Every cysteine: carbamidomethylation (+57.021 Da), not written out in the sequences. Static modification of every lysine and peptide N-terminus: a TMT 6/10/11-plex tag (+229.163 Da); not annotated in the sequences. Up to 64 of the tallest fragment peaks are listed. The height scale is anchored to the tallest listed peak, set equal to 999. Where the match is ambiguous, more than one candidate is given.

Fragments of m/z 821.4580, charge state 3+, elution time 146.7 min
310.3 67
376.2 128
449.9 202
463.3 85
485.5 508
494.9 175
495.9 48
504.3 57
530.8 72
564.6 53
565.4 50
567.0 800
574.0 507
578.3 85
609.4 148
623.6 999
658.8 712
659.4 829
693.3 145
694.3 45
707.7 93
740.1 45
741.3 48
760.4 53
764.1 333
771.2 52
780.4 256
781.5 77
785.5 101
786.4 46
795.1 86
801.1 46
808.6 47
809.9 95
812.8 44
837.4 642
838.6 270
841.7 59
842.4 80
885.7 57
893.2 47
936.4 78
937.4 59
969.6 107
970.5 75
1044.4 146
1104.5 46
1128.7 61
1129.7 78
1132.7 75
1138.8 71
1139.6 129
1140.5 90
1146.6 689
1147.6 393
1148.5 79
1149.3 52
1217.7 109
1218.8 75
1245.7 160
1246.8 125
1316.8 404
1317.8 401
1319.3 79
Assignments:
376.2: y1
463.3: y2
578.3: y3
693.3: y4
780.4: y5
837.4: y6
936.4: y7
1146.6: y9
574.0: y9²⁺
1217.7: y10
609.4: y10²⁺
785.5: b7
449.9: b8²⁺
969.6: b9
485.5: b9²⁺
1132.7: b10
567.0: b10²⁺
1245.7: b11
623.6: b11²⁺
1316.8: b12
658.8: b12²⁺
707.7: b13²⁺
764.1: b14²⁺
842.4: b16²⁺
885.7: b17²⁺
1044.4: b20²⁺
1128.7: y9-H2O
1129.7: y9-NH3
694.3: y4 M+1
781.5: y5 M+1
786.4: b7 M+1
838.6: y6 M+1
937.4: y7 M+1
970.5: b9 M+1
1147.6: y9 M+1
1218.8: y10 M+1
1246.8: b11 M+1
1317.8: b12 M+1
Proposed peptide: AVADAGAIAYLAPLVGSDDSK [very strong]
Precursor error: +2.1 ppm | Share of listed intensity explained: 79% | Bond coverage: 14 of 20 | Species: Paratrimastix pyriformis | Precursor neutral mass: 2461.352 Da | Order not fixed by the main ion series: A1-A7

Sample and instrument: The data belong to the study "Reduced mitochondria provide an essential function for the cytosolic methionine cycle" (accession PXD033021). This one is from Paratrimastix pyriformis. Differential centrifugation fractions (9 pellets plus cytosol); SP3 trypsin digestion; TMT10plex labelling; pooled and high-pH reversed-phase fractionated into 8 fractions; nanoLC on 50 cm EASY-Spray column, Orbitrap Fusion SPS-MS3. Sample conditions: material: cells; tmt channels: differential centrifugation subcellular fractions (LOPIT). Proteolysis was carried out with trypsin. The instrument in this experiment was Orbitrap Fusion; ions were fragmented by CID. Fragment tolerance: 0.5 m/z.